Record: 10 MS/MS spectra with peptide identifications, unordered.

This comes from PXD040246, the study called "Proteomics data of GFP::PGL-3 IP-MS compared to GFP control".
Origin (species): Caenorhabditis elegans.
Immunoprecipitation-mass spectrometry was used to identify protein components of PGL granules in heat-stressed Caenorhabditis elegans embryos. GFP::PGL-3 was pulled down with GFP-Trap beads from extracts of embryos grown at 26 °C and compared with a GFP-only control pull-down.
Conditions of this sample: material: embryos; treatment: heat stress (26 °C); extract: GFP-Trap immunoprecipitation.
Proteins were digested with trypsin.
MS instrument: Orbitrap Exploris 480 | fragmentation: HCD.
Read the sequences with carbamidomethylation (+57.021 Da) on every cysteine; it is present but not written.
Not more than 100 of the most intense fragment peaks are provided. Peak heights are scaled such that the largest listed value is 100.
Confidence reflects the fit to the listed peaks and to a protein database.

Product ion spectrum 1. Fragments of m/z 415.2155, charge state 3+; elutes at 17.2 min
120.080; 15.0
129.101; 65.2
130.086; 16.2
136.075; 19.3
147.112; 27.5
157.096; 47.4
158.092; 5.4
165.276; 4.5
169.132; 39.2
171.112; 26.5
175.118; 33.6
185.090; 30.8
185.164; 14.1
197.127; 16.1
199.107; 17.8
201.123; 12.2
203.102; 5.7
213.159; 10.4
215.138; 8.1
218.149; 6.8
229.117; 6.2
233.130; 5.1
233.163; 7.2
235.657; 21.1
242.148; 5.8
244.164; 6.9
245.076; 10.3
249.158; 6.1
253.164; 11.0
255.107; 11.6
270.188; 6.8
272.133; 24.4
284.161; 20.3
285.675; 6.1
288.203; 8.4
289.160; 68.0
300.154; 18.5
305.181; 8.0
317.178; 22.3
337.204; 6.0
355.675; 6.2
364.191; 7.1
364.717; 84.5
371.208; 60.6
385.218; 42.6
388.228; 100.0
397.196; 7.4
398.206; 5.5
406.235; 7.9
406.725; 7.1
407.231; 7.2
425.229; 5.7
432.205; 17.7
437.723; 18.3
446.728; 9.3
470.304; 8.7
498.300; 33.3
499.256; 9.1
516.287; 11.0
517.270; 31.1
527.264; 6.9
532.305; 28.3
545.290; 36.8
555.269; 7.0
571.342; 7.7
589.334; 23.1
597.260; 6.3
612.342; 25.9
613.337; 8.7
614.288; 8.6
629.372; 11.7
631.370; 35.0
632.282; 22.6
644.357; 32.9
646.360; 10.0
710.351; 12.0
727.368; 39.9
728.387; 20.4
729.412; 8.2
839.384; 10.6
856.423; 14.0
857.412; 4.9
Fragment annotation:
158.09	y1-NH3
175.12	y1
253.16	b2-NH3
270.19	b2
272.13	y2-NH3
289.16	y2
355.68	b6-NH3 2+
364.19	b6 2+
385.22	b3
388.23	y3
470.30	a4
498.30	b4
499.26	y4-H2O
517.27	y4
612.34	b5
614.29	y5-H2O
710.35	b6-NH3
727.37	b6
839.38	b7-NH3
Proposed peptide: LRDLNDEVNR
ID confidence: high, 90%
Mass error: -5.6 ppm; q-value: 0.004; Source protein: Protein isy-1 (isy-1, Q20716); Precursor neutral mass: 1242.625 Da

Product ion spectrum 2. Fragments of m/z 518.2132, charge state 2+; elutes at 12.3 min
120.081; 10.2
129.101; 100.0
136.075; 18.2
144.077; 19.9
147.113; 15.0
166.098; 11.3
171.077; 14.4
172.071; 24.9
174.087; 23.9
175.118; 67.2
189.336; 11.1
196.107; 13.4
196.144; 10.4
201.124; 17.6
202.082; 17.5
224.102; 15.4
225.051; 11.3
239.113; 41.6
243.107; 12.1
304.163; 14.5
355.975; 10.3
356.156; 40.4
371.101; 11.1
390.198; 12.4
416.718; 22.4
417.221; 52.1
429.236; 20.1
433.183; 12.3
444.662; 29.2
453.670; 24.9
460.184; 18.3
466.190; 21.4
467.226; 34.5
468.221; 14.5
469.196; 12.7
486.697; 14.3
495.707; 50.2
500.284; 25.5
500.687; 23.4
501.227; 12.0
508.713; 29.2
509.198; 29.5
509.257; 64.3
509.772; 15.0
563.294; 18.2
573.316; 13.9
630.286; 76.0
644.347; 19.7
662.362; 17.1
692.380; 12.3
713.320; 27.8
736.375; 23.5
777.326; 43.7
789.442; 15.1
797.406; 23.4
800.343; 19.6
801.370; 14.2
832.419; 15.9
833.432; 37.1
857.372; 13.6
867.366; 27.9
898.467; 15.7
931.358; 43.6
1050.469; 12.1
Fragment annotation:
136.08	imm Y
144.08	a2
172.07	b2
175.12	y1
304.16	y2
467.23	y3
630.29	y4
713.32	y5-CH4SO
777.33	y5
Proposed peptide: NGSM[Oxidation]YYER
ID confidence: very high, 99%
Mass error: -0.9 ppm; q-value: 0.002; Source protein: Retinol dehydrogenase 12-like (dhs-1, P91013); Precursor neutral mass: 1034.412 Da

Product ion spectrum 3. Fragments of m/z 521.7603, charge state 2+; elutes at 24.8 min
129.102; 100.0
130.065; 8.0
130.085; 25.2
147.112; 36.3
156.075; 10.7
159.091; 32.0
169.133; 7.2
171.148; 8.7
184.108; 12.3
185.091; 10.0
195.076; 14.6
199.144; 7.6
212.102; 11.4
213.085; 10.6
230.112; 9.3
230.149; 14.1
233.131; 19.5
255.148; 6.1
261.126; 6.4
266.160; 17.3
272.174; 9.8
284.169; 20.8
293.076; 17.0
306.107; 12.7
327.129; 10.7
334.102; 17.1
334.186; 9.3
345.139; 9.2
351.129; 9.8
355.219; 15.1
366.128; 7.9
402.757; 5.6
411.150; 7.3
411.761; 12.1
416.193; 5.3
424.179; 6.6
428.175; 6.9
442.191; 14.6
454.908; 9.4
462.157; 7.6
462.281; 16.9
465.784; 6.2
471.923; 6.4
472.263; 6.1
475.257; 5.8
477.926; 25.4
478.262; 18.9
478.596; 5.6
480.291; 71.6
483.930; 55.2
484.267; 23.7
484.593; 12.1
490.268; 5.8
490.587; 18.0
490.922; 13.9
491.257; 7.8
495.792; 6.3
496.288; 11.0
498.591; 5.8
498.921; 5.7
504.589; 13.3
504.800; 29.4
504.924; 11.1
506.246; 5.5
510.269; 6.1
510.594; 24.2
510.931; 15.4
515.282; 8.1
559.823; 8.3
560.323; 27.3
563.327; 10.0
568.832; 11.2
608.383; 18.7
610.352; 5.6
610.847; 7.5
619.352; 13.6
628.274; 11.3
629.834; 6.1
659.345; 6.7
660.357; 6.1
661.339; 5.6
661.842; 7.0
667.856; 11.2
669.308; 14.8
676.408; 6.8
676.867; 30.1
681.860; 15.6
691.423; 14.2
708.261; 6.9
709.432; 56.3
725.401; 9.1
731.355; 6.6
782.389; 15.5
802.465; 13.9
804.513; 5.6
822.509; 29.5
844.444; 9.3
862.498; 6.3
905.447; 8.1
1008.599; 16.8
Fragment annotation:
129.10	y1-H2O
130.09	y1-NH3
147.11	y1
233.13	a2
261.13	b2
506.25	y4
669.31	y5
782.39	y6
Proposed peptide: M[Oxidation]LLYTEEK
ID confidence: high, 90%
Mass error: +0.8 ppm; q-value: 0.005; Source protein: RRM domain-containing protein (hrpc-1, Q9TZI2); Precursor neutral mass: 1041.506 Da

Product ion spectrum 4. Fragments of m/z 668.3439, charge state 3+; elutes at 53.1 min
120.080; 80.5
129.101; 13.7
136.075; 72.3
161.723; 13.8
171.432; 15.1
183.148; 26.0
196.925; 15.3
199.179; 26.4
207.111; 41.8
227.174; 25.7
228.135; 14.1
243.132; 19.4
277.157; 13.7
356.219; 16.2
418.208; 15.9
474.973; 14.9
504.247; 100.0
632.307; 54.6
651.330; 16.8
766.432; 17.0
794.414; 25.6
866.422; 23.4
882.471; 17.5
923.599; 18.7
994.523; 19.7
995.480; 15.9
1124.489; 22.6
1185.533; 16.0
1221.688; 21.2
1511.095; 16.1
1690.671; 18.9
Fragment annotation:
120.08	imm F
199.18	a2
227.17	b2
243.13	internal-LE
356.22	b3
504.25	y6
632.31	y7
766.43	b7
866.42	y9
1124.49	y11
Proposed peptide: ILELAEPIEESFQGGSAGR
ID confidence: high, 90%
Mass error: +4.6 ppm; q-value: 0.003; Source protein: fumarate reductase (NADH) (CELE_F48E8.3, Q09567); Precursor neutral mass: 2002.010 Da

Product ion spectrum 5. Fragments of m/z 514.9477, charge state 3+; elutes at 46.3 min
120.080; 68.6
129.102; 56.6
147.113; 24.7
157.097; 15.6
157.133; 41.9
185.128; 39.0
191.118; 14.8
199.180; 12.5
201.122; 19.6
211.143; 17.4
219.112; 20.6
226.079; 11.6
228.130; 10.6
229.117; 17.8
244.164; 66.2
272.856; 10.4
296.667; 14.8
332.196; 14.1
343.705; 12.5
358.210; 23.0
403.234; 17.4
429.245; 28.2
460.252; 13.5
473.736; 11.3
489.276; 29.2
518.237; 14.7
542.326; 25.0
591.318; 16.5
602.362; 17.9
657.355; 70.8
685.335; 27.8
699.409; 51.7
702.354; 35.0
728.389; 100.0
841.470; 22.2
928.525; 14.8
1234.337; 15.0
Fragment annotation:
120.08	imm F
129.10	y1-H2O
147.11	y1
157.13	a2
185.13	b2
191.12	internal-AF-CO
201.12	internal-DL-CO
219.11	internal-AF
229.12	internal-DL
244.16	y2
332.20	b3
358.21	y3
403.23	b4
429.25	y4
460.25	b5
542.33	y5
657.36	y6
685.34	b7-NH3
702.35	b7
728.39	y7
841.47	y8
Proposed peptide: IAFAGNQLADLANPK
ID confidence: very high, 99%
Mass error: +0.7 ppm; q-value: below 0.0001; Source protein: Piwi domain-containing protein (ppw-1, Q86NJ8); Precursor neutral mass: 1541.821 Da

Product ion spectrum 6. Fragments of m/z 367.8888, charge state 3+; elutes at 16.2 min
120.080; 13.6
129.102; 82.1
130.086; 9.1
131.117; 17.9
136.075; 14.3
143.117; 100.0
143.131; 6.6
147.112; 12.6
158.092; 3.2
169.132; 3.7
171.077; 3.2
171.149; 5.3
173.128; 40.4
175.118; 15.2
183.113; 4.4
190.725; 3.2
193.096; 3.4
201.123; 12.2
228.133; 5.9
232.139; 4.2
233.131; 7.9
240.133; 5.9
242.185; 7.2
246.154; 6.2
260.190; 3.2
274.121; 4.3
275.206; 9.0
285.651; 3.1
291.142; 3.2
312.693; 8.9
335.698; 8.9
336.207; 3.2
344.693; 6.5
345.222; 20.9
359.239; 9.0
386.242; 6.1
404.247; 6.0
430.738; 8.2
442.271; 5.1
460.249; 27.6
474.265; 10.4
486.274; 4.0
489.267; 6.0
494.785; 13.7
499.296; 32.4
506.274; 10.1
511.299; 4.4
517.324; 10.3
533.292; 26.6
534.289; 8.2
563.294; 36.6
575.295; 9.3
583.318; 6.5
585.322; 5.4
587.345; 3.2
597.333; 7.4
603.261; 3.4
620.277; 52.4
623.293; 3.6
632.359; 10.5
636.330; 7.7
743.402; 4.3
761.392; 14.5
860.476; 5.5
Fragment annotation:
129.10	y1-H2O
130.09	y1-NH3
147.11	y1
242.19	b2
275.21	y2
386.24	y3-H2O
404.25	y3
430.74	y7 2+
486.27	y8-NH3 2+
494.79	y8 2+
585.32	b5
632.36	y5
860.48	y7
Proposed peptide: LKVEDIEKK
ID confidence: high, 90%
Mass error: +0.4 ppm; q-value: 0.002; Source protein: Structural maintenance of chromosomes protein 4 (smc-4, Q20060); Precursor neutral mass: 1100.645 Da

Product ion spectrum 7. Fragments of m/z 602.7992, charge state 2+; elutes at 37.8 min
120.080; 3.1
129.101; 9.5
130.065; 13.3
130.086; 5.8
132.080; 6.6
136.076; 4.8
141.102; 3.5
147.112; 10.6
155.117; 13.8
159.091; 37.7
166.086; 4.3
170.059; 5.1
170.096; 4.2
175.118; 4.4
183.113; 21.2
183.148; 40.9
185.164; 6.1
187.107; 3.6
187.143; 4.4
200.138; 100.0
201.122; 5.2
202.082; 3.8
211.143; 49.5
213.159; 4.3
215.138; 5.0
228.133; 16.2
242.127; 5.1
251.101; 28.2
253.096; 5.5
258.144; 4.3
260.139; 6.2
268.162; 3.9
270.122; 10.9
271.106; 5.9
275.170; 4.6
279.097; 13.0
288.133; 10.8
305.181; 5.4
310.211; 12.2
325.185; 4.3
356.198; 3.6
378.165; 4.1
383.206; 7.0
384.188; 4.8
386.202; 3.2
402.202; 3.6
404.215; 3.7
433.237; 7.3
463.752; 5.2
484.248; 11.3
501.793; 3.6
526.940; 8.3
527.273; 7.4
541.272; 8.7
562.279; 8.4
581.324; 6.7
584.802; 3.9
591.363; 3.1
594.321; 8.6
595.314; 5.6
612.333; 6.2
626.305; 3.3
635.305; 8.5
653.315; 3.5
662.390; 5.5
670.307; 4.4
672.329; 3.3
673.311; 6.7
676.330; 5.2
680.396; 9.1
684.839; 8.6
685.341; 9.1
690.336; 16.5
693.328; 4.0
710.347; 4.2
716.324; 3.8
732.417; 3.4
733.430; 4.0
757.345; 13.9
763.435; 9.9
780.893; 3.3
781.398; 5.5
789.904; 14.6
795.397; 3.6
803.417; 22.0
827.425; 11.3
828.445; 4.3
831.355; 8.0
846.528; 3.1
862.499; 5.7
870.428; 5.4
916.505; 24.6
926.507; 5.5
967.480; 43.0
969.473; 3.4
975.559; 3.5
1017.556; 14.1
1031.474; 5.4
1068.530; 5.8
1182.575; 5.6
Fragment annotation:
129.10	y1-H2O
130.09	y1-NH3
136.08	imm Y
147.11	y1
200.14	y2-H2O
201.12	y2-NH3
251.10	a2
279.10	b2
378.17	b3
463.75	y8 2+
581.32	y5
662.39	y6-H2O
680.40	y6
763.44	y7-CH4SO
827.43	y7
862.50	y8-CH4SO
926.51	y8
Proposed peptide: DYVM[Oxidation]VSYLAK
ID confidence: high, 90%
Mass error: -0.6 ppm; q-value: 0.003; Source protein: Eukaryotic translation initiation factor 3 subunit F (eif-3.F, Q18967); Precursor neutral mass: 1203.584 Da

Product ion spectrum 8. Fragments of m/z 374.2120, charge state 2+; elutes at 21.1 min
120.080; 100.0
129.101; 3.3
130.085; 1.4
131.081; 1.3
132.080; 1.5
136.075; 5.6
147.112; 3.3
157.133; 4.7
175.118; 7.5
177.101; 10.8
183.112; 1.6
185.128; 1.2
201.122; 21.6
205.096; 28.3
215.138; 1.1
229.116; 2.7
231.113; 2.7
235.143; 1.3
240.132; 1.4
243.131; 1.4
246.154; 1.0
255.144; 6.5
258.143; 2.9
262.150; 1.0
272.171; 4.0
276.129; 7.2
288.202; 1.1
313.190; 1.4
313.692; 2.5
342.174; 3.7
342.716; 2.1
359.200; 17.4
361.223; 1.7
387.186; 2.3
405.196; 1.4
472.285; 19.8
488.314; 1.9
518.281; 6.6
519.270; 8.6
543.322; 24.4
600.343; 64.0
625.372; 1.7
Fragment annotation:
120.08	imm F
157.13	internal-AI-CO
175.12	y1
177.10	a2
183.11	internal-IS-H2O
185.13	internal-AI
201.12	internal-IS
205.10	b2
255.14	y2-NH3
272.17	y2
342.17	y3-NH3
359.20	y3
472.29	y4
543.32	y5
600.34	y6
Proposed peptide: FGAISPR
ID confidence: very high, 99%
Mass error: +2.6 ppm; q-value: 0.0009; Source protein: Protein transport protein SEC23 (sec-23, Q9U2Z1); Precursor neutral mass: 746.409 Da

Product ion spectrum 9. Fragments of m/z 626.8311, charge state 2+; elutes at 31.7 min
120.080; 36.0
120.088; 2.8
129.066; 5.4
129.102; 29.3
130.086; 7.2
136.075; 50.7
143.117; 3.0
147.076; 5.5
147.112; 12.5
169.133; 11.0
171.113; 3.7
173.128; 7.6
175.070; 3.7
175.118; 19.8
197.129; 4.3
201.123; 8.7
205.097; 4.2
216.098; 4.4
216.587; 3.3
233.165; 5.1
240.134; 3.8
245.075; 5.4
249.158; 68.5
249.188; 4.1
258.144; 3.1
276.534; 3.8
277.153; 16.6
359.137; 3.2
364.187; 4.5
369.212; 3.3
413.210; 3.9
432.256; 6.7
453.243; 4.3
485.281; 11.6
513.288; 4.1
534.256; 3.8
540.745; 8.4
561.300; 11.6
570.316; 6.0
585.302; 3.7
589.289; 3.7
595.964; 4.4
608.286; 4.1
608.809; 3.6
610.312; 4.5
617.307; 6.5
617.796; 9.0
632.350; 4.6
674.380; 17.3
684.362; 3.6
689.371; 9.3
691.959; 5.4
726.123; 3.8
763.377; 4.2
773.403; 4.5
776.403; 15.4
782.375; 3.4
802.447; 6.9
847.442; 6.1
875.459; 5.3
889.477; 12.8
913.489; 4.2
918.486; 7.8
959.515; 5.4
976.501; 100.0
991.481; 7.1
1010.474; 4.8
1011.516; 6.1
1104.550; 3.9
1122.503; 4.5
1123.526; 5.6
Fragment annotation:
136.08	imm Y
143.12	internal-AV-CO
147.08	internal-SS-CO
171.11	internal-AV
173.13	internal-IS-CO
175.07	internal-SS
175.12	y1
201.12	internal-IS
216.10	internal-SQ
240.13	internal-SAV-H2O
249.16	a2
258.14	internal-SAV
277.15	b2
364.19	b3
432.26	y4
561.30	y5
674.38	y6
802.45	y7
889.48	y8
976.50	y9
Proposed peptide: YISSQLESAVR
ID confidence: very high, 99%
Mass error: +1.4 ppm; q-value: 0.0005; Source protein: U5 small nuclear ribonucleoprotein 200 kDa helicase (snrp-200, Q9U2G0); Precursor neutral mass: 1251.648 Da

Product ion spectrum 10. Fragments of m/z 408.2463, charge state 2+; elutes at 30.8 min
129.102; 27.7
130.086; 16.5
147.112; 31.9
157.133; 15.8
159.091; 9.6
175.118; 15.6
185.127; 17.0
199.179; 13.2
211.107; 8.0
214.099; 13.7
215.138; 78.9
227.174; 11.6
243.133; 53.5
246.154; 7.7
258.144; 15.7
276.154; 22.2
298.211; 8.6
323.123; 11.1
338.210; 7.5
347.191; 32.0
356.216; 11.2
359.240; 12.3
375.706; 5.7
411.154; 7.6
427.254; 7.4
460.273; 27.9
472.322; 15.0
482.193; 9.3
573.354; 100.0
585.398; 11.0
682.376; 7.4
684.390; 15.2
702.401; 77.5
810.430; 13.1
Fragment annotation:
129.10	y1-H2O
130.09	y1-NH3
147.11	y1
157.13	internal-LA-CO
185.13	internal-LA
199.18	internal-LL-CO
215.14	a2
227.17	internal-LL
243.13	b2
258.14	y2-H2O
276.15	y2
298.21	internal-LLA
338.21	b3-H2O
347.19	y3
356.22	b3
427.25	internal-ELLA
460.27	y4
573.35	y5
684.39	y6-H2O
702.40	y6
Proposed peptide: IELLAEK
ID confidence: very high, 99%
Mass error: -2.4 ppm; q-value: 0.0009; Source protein: T-complex protein 11-like protein 1 (CELE_M05D6.2, G5ECL1); Precursor neutral mass: 814.478 Da